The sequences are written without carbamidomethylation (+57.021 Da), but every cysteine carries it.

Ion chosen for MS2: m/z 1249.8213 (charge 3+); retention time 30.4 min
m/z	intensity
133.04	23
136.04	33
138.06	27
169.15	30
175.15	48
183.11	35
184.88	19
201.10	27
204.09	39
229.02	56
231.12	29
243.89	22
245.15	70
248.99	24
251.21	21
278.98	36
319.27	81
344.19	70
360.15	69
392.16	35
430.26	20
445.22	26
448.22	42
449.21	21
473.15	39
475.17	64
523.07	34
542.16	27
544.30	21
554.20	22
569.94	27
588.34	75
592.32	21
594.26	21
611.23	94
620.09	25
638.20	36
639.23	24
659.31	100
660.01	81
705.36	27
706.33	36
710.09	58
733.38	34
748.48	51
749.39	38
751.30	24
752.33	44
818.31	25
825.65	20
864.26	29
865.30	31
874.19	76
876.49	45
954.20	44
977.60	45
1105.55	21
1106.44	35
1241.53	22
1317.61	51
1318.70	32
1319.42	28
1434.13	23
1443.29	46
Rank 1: LDDEDYLCEDGCQNNCPACTPDQTQHYEGSR (confidence 0.99)
Modified residues: only the fixed ones
Formula: C148H219N45O62S4
Intensity explained: 49%
Bond coverage: 19 of 30
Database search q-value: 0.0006
Order taken from the database: L1-D2, C8-N15, A18-C19, P21-D22, G29-S30
Ion assignments:
133.04	23	unassigned
136.04	33	Imm-Y
138.06	27	unassigned
169.15	30	unassigned
175.15	48	y1
183.11	35	unassigned
184.88	19	unassigned
201.10	27	a2
204.09	39	unassigned
229.02	56	b2
231.12	29	unassigned
243.89	22	unassigned
245.15	70	unassigned
248.99	24	unassigned
251.21	21	unassigned
278.98	36	unassigned
319.27	81	y3
344.19	70	b3
360.15	69	unassigned
392.16	35	unassigned
430.26	20	y4-H2O
445.22	26	a4
448.22	42	y4
449.21	21	unassigned
473.15	39	b4
475.17	64	unassigned
523.07	34	unassigned
542.16	27	unassigned
544.30	21	unassigned
554.20	22	unassigned
569.94	27	unassigned
588.34	75	b5
592.32	21	unassigned
594.26	21	y5-NH3
611.23	94	y5
620.09	25	unassigned
638.20	36	unassigned
639.23	24	unassigned
659.31	100	y11 2+
660.01	81	unassigned
705.36	27	unassigned
706.33	36	unassigned
710.09	58	y12 2+
733.38	34	unassigned
748.48	51	y6
749.39	38	unassigned
751.30	24	b6
752.33	44	unassigned
818.31	25	unassigned
825.65	20	y14 2+
864.26	29	b7
865.30	31	unassigned
874.19	76	y15 2+
876.49	45	y7
954.20	44	y16 2+
977.60	45	y8
1105.55	21	y9
1106.44	35	unassigned
1241.53	22	unassigned
1317.61	51	y11
1318.70	32	y11 iso1
1319.42	28	unassigned
1434.13	23	unassigned
1443.29	46	unassigned

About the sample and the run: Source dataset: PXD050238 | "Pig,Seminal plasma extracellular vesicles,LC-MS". The sample was obtained from Sus scrofa domesticus. Recorded for this sample: strain: Yorkshire; material: seminal plasma extracellular vesicles; extract: ultracentrifugation-isolated vesicles, urea lysis, FASP trypsin digest. Proteins were digested with trypsin. The fragmentation method was HCD, and the measurements were made on Orbitrap Fusion. Fragment tolerance: 0.5 m/z.